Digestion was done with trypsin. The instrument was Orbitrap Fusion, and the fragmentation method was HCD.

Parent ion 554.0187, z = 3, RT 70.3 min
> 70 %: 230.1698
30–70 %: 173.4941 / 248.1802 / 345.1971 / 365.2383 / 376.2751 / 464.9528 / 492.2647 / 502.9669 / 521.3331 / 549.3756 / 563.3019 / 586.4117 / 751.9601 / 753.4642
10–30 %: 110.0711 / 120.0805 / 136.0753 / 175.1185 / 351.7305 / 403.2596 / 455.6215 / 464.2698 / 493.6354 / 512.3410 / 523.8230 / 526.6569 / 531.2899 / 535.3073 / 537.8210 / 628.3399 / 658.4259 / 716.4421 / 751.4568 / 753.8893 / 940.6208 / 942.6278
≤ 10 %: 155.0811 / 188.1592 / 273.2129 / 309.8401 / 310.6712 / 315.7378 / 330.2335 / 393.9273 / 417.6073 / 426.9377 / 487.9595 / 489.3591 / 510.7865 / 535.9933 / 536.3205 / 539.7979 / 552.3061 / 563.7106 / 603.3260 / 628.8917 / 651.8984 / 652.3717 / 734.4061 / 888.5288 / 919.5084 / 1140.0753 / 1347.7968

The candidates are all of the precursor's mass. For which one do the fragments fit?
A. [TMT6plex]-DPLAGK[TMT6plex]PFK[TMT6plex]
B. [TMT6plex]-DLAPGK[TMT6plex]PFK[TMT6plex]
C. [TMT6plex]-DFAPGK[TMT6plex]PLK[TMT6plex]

It is C, [TMT6plex]-DFAPGK[TMT6plex]PLK[TMT6plex].

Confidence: 99%
Fragment ions: 376.2751 y1 +K[TMT6plex] | 489.3591 y2 +L | 586.4117 y3 +P | 549.3756 y6^2 +PGK[TMT6plex] | 658.4259 y8^2 +FA | 345.1971 b1 +[TMT6plex]-D | 492.2647 b2 +F | 563.3019 b3 +A | 537.8210 b6^2 +PGK[TMT6plex] | 464.2698 a2 | 535.3073 a3 | 512.3410 int PGK[TMT6plex] | 120.0805 immonium F | 230.1698 cleaved tag